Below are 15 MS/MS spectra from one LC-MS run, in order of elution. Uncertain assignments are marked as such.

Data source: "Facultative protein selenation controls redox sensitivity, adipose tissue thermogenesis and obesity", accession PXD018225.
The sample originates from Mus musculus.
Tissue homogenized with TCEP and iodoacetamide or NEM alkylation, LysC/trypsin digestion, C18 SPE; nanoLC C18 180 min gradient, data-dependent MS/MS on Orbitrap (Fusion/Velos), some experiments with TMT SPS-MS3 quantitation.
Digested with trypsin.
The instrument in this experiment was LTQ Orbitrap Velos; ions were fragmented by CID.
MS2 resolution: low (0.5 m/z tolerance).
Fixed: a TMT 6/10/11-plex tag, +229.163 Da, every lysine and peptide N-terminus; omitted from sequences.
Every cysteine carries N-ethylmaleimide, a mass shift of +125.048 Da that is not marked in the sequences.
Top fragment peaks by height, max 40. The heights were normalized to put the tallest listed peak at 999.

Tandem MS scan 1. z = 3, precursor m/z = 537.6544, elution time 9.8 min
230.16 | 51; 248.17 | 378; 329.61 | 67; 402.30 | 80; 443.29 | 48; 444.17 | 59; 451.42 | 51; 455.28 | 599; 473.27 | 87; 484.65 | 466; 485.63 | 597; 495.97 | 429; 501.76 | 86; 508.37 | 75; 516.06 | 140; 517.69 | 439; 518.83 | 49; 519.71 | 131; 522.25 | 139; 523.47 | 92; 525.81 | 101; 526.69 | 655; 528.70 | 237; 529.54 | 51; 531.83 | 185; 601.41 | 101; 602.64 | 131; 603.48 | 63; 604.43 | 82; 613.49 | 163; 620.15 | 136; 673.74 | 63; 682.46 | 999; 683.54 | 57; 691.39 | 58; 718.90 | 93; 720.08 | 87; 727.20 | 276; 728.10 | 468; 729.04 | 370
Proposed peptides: unassigned

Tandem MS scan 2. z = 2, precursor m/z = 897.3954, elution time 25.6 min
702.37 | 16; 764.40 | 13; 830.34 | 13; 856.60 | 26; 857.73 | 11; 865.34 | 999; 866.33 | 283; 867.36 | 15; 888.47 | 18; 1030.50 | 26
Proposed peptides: {"DCEQAENWM[+15.9949]AAR": "90%"}
Modified residues: oxidation on M9
What each peak is:
1030.50,b6

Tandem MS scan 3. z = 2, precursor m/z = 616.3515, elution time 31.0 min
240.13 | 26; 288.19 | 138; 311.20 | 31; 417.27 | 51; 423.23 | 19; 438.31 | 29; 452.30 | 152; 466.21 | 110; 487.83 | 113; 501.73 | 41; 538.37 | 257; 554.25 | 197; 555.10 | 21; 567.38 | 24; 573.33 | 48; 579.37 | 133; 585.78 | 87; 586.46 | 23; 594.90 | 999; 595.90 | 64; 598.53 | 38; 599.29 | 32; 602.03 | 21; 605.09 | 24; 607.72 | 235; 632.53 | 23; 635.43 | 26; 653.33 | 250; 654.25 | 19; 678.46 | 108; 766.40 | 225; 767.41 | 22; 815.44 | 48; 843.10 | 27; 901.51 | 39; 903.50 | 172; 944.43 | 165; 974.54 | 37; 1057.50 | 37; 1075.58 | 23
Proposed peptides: not identified

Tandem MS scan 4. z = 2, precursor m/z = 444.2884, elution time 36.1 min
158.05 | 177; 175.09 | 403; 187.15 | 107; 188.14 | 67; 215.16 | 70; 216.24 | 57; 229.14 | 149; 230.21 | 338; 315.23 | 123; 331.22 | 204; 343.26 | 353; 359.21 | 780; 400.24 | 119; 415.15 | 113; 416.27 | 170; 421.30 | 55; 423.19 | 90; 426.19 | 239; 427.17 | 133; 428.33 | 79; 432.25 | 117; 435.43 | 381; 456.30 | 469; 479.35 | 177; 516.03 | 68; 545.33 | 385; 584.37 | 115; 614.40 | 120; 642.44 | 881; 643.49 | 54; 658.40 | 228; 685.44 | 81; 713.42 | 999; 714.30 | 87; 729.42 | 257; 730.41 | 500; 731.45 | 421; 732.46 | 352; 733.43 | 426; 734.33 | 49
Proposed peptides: not identified

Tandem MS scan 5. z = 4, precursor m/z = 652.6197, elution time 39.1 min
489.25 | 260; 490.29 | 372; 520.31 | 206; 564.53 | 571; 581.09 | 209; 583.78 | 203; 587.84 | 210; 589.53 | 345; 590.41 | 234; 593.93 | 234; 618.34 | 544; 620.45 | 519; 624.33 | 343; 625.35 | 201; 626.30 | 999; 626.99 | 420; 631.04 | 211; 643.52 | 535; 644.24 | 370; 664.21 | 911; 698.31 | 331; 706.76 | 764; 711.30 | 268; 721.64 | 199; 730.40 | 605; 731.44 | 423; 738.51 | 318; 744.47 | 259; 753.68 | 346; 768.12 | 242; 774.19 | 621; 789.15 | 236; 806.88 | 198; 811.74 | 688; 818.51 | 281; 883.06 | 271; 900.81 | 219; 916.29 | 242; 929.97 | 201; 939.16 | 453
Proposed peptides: {"KIHNANPELTDGQIQAMLR": "98%"}
Modified residues: only the fixed ones
What each peak is:
664.21,b14+++
618.34,y5
939.16,b13++
490.29,y4
738.51,b9++
916.29,y8
789.15,b10++
583.78,b12+++
929.97,b13-H2O++

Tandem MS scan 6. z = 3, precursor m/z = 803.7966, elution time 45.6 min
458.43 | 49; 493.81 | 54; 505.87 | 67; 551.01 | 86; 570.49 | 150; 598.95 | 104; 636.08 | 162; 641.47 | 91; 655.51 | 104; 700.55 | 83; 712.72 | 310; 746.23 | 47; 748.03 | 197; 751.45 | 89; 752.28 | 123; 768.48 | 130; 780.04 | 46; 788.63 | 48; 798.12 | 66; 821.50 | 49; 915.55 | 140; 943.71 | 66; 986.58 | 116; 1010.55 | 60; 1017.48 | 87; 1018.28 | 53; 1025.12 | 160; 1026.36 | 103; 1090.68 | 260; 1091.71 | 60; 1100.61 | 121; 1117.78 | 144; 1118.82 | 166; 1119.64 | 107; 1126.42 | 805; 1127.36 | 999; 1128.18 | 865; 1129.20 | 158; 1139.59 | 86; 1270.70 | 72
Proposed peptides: unknown

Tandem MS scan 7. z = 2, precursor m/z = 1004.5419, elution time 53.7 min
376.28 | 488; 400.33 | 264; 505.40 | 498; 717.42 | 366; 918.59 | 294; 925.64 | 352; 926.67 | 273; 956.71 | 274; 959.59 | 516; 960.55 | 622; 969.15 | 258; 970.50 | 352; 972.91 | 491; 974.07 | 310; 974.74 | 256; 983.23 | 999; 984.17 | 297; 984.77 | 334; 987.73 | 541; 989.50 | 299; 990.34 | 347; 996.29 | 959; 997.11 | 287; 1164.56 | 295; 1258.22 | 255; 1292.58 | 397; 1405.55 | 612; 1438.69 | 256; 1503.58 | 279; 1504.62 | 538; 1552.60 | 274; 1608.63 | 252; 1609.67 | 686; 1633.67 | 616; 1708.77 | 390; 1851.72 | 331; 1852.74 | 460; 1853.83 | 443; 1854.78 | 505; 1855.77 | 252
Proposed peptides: {"AVGNCSYNQLVEK": "90%"}
Modified residues: only the fixed ones
What each peak is:
959.59,y6
505.40,y2
376.28,y1
717.42,y4
1503.58,b11
400.33,b2
1608.63,y11

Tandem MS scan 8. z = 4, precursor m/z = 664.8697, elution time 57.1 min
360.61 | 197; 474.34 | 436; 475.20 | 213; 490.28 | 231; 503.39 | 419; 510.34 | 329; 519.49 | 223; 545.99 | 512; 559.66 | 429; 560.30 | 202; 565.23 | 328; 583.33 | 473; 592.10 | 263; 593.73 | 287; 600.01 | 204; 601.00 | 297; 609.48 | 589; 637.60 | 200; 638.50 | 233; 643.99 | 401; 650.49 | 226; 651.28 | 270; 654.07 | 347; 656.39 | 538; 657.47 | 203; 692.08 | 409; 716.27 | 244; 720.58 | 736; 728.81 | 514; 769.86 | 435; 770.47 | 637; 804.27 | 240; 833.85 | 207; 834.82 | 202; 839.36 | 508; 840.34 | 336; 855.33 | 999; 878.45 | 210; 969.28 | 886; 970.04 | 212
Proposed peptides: {"NPAAHCGIVGFKPSYGLVSR": "90%"}
Modified residues: only the fixed ones
What each peak is:
855.33,y14++
969.28,y15++
720.58,y11++ or b5
609.48,b9++
728.81,b16+++
583.33,b4
474.34,y4
769.86,y12++
503.39,b7++
692.08,y10++
878.45,y8
360.61,b5++

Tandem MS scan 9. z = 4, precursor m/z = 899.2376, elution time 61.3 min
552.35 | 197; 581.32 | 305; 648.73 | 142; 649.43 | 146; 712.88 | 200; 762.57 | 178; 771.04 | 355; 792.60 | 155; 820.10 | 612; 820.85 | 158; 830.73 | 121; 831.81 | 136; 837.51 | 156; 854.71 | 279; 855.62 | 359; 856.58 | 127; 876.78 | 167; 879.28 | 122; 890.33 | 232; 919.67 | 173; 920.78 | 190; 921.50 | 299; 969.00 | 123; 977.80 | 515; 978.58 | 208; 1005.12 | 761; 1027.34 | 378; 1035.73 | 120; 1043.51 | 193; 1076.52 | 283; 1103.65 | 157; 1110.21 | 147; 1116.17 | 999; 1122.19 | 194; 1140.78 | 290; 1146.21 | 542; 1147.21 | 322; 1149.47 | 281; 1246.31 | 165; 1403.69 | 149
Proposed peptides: unassigned

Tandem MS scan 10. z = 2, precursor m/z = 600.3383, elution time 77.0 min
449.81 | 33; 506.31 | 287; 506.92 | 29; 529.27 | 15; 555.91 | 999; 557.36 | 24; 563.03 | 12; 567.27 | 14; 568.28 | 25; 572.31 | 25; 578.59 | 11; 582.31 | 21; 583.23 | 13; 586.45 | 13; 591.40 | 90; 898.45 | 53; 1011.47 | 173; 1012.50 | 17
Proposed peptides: {"GVGGACVLVA": "60%"}
What each peak is:
1011.47,b8
591.40,parent-H2O++
898.45,b7
1012.50,b8 M+1

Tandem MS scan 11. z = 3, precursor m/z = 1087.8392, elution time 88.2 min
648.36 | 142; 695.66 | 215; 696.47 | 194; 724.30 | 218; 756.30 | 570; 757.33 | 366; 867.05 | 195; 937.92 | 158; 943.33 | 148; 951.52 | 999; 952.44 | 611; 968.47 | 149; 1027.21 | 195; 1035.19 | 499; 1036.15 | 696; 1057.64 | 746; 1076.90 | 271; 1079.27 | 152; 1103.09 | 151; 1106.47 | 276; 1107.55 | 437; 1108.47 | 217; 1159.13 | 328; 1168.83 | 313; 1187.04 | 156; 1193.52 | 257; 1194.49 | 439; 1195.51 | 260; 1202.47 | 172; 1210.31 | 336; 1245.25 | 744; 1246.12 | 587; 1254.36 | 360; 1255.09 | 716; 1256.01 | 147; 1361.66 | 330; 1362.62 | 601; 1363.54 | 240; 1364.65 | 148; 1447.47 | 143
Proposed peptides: {"GAINMGDAFSPAPAGTQGPPPMMGMNMNNR": "90%"}
Modified residues: only the fixed ones
What each peak is:
1245.25,y24++
1035.19,y20++
1361.66,b12
1106.47,b9
1193.52,b10
867.05,y16++
648.36,y5

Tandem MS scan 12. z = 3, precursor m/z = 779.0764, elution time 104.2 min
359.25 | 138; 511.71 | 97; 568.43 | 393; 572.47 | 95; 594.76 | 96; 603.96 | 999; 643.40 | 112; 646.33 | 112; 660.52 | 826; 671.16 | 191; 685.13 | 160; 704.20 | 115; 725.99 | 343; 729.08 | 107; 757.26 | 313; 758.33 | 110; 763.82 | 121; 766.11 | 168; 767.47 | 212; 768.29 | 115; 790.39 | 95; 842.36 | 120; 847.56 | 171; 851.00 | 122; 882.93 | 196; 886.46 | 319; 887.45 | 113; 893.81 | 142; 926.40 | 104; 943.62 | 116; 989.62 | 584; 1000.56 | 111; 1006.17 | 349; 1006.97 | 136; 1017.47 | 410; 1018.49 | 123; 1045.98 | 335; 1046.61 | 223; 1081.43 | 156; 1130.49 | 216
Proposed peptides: not identified

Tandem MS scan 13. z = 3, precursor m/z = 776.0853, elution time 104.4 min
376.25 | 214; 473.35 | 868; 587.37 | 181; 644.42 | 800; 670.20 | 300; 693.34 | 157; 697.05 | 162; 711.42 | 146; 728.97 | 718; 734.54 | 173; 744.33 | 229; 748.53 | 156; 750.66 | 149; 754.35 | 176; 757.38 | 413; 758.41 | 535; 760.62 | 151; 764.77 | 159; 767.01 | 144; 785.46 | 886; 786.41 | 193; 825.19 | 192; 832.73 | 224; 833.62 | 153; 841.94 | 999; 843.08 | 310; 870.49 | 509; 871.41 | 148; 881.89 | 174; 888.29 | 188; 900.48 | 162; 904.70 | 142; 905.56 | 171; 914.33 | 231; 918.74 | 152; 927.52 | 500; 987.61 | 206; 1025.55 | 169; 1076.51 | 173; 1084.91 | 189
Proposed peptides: none found

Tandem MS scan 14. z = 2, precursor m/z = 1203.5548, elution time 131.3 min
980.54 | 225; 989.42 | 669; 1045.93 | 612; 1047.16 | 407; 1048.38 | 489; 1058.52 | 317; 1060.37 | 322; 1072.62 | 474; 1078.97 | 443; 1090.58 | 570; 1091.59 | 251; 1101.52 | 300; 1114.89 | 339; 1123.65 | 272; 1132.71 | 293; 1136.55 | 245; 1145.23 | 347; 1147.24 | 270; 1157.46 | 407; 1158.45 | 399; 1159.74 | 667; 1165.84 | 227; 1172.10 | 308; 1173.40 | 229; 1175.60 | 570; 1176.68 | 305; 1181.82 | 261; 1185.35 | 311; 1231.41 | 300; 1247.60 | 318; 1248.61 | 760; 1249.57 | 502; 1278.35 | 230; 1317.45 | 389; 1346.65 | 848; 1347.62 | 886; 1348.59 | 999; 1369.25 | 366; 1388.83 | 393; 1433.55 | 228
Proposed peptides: unknown

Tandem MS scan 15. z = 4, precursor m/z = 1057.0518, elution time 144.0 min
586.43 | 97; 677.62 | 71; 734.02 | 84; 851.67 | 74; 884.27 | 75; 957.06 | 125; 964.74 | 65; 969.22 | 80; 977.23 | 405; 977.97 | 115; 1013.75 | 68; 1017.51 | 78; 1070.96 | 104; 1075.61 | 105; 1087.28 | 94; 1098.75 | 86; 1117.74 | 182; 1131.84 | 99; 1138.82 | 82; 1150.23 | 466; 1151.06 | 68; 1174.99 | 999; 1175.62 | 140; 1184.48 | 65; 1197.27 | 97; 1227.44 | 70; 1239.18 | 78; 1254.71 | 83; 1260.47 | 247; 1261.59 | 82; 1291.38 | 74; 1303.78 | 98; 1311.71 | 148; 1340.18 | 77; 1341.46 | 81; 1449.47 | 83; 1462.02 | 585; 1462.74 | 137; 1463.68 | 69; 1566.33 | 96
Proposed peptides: {"DLKPTNILLGDEGQPVLMDLGSMNQACIQVEGSR": "90%"}
Modified residues: only the fixed ones
What each peak is:
977.23,b14++
1311.71,y11-H2O or b20++
1075.61,b16++
1131.84,b17++
1197.27,b18++
1087.28,y9
734.02,b9++
1254.71,b19++
1340.18,b21++
677.62,b8++
1013.75,b5